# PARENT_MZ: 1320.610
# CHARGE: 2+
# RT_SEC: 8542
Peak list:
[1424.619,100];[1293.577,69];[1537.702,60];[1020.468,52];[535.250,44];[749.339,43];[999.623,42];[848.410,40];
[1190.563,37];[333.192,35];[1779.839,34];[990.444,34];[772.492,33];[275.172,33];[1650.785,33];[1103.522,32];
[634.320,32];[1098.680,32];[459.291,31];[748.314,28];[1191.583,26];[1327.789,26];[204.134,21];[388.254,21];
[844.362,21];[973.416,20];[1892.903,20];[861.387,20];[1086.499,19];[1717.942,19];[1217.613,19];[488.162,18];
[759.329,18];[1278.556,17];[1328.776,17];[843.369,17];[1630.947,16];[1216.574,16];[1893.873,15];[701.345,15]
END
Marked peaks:
y2 +WK: 333.192
y4 +SD: 535.250
y5 +V: 634.320
y6 +D: 749.339
y7 +V: 848.410
y9 +GD: 1020.468
y11 +GL: 1190.563
y12 +C: 1293.577
y13 +M: 1424.619
y14 +L: 1537.702
y15 +L: 1650.785
y16 +E: 1779.839
y17 +L: 1892.903
b6: 748.314
b7 +L: 861.387
b8 +E: 990.444
b9 +L: 1103.522
b7-NH3: 844.362
b8-NH3: 973.416
b9-NH3: 1086.499
int(DENE): 488.162
Proposed peptides:
1. IFDENELELLMCGLGDVDVSDWK	99%
Modified residues: none
Theoretical neutral mass: 2639.2135 Da
Cleavages seen: 13 of 22

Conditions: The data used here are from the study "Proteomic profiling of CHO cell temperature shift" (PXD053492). Sample: Cricetulus griseus. Peptides were generated by digestion with trypsin. Which instrument and fragmentation? Orbitrap Eclipse and HCD.